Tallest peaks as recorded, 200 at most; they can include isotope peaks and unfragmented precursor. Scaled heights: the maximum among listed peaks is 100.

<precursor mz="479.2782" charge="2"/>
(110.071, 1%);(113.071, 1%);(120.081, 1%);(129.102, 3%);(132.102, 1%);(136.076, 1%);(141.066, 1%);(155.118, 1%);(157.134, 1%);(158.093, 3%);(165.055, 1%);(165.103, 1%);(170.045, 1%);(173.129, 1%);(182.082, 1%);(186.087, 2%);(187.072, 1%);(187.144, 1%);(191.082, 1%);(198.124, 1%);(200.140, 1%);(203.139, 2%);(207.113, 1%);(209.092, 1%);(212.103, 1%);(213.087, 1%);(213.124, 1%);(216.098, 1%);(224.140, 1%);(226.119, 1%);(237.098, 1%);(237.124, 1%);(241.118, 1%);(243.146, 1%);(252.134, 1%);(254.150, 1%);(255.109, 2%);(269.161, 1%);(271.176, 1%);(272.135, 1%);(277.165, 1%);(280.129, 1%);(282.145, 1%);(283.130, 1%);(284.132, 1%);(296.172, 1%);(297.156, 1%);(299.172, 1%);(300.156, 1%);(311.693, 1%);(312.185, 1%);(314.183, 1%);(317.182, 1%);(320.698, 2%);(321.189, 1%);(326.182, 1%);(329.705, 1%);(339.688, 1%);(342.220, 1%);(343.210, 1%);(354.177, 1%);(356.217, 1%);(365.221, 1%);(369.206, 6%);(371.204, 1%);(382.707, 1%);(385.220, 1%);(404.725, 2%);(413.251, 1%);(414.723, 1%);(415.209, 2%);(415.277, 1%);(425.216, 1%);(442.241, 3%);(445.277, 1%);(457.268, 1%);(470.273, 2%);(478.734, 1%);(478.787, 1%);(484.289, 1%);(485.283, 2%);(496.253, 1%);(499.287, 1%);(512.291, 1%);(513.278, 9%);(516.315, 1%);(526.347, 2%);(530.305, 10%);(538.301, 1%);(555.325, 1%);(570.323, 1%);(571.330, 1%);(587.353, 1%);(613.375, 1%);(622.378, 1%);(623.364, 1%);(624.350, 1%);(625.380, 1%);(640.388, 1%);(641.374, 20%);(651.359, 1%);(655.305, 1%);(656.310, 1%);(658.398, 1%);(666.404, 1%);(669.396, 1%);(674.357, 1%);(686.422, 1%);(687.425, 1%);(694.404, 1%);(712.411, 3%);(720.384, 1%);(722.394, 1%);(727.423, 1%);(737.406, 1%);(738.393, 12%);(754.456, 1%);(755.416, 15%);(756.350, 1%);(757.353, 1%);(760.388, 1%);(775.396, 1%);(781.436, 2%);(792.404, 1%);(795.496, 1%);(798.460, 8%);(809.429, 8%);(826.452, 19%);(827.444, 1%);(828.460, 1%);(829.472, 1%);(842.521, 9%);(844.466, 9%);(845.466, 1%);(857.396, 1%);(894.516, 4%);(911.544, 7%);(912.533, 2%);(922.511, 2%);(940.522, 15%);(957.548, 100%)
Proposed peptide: DRVAAKNAL (secure, 99%)
Formula: C40H72N14O13; Mass error: +1.6 ppm; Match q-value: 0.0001; From protein: Heat shock-related 70 kDa protein 2 (HSPA2, P54652); Residues: 537-545; Stretches of unproven order: none
Identified fragments: precursor at 957.548, b6 at 641.374, b8 at 826.452, b7 at 755.416, b7-NH3 at 738.393, y8 at 842.521, b5 at 513.278, b8-NH3 at 809.429, a8 at 798.460, b7-H2O 2+ at 369.206, b4 at 442.241, y2 at 203.139, b2-NH3 at 255.109, a5 at 485.283, precursor-H2O 2+ at 470.273, b8-H2O 2+ at 404.725, b2 at 272.135, b6-H2O 2+ at 312.185, y1 at 132.102, y8-NH3 2+ at 413.251, b6 2+ at 321.189, y3 at 317.182, b3 at 371.204, y7 at 686.422, b3-NH3 at 354.177, internal AKN at 314.183, y3-H2O at 299.172, b7-H2O at 737.406, y5 at 516.315, y4 at 445.277, b4-NH3 at 425.216, y3-NH3 at 300.156, internal AAKN at 385.220, b5-NH3 at 496.253, y6 at 587.353, b6-H2O at 623.364, y6-NH3 at 570.323, a3 at 343.210, b6-NH3 at 624.350, a7 at 727.423, a6 at 613.375, y7-NH3 at 669.396, y5-NH3 at 499.287, internal AAK at 271.176, y7 iso1 at 687.425, y6-NH3 iso1 at 571.330

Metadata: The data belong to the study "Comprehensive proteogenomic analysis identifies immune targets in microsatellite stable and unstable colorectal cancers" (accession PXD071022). The sample was taken from Homo sapiens. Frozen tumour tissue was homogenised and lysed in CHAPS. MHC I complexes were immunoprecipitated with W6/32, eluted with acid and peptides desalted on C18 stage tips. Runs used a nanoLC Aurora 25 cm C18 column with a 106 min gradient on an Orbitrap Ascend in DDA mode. Conditions of this sample: material: primary tumor tissue (colon); clinical group: colorectal adenocarcinoma; extract: HLA class I peptides (W6/32 immunoprecipitation). Protease treatment was omitted before the peptides were measured. Instrument of acquisition: Orbitrap Ascend.